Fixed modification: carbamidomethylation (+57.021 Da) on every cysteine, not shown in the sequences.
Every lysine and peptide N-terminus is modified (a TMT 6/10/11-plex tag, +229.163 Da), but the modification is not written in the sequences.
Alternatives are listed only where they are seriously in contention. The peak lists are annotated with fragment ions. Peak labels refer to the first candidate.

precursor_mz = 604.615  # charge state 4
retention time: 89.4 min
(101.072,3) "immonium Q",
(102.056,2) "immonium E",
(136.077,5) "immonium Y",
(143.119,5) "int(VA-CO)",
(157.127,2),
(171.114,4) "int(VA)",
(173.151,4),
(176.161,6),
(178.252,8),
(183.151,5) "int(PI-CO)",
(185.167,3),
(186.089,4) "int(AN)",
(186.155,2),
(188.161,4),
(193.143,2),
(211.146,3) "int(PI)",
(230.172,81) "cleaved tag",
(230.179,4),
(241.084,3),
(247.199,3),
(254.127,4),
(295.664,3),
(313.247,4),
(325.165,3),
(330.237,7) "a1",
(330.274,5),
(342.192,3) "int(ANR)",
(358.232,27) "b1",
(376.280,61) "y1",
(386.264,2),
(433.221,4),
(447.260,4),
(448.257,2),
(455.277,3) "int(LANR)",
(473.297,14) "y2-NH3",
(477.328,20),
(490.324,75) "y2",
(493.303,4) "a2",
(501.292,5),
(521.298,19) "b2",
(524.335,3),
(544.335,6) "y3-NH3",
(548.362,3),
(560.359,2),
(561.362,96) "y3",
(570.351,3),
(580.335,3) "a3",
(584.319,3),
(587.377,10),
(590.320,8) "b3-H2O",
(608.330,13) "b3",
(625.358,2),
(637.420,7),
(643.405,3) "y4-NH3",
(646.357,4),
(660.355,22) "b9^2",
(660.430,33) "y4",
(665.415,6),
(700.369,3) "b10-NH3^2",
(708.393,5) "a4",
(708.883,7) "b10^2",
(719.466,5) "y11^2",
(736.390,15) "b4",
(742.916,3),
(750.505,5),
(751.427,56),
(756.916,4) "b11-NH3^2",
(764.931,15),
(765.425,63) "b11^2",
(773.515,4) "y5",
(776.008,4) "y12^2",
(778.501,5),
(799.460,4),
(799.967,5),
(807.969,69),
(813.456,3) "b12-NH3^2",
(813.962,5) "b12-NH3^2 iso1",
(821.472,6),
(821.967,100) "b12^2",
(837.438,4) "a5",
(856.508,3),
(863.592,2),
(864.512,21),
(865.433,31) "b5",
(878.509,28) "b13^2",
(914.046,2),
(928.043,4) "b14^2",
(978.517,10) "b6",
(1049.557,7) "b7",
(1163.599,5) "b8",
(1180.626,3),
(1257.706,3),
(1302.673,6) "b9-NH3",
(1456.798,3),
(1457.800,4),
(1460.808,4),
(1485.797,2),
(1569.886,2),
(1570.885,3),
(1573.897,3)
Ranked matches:
1. QYSQELANRPILIVANK: 99%
Calculated monoisotopic mass: 2414.4051 Da
Matched intensity: 69%
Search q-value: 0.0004
Species: Desulfitobacterium hafniense
Neutral mass: 2414.431 Da
Residues whose order the peaks leave open: none

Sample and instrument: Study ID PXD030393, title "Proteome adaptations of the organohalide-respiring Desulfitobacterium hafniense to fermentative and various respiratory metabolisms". Organism: Desulfitobacterium hafniense DCB-2. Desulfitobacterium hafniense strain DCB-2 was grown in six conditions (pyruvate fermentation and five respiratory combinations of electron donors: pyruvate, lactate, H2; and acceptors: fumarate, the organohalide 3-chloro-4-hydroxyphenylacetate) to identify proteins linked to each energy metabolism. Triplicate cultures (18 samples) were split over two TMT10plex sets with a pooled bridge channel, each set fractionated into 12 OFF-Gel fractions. Sample details: strain: DCB-2; material: cells; extract: OFF-Gel peptide fraction; fraction: 12. Digestion protease: trypsin. MS instrument: Orbitrap Fusion Lumos | fragmentation: HCD.